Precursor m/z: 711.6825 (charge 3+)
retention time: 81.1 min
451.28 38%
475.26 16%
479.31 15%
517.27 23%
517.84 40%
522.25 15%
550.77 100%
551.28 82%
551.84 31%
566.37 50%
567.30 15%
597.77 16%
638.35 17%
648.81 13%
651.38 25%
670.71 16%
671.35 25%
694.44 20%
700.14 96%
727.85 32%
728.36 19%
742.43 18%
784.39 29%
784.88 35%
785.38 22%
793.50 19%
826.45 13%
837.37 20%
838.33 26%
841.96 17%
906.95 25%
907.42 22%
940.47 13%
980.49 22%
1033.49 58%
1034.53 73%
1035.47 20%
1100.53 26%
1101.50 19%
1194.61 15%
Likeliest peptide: (tmtpro)-AVYSTNC(cam)PVWEEAFR
Probability correct: 99%
PTMs: a TMTpro tag on the N-terminus and carbamidomethylation on C7
Molecular formula: C90[13C]7H142N22[15N]2O28S
Theoretical neutral mass: 2132.0322 Da
Error: -3.0 ppm
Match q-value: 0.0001
From protein: Extended synaptotagmin-1 (ESYT1, Q9BSJ8)
Position in protein: 516-530
Organism: Homo sapiens
Ion assignments:
522.25 → y4
651.38 → y5
837.37 → y6
1033.49 → y8
517.27 → y8^2+
597.77 → y9^2+
475.26 → b2
638.35 → b3
826.45 → b5
940.47 → b6
1100.53 → b7
550.77 → b7^2+
648.81 → b9^2+
1101.50 → b7 M+1

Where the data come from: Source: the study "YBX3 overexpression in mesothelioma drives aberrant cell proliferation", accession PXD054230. The sample comes from Homo sapiens. The sample: material: cultured cells; mixed conditions: mesothelioma patient-derived cell lines 7T, 8T, 13T and healthy primary control cells. The protein sample was treated with trypsin for digestion. The instrument in this experiment was Orbitrap Fusion Lumos; ions were fragmented by CID. MS2 resolution: low (0.5 m/z tolerance).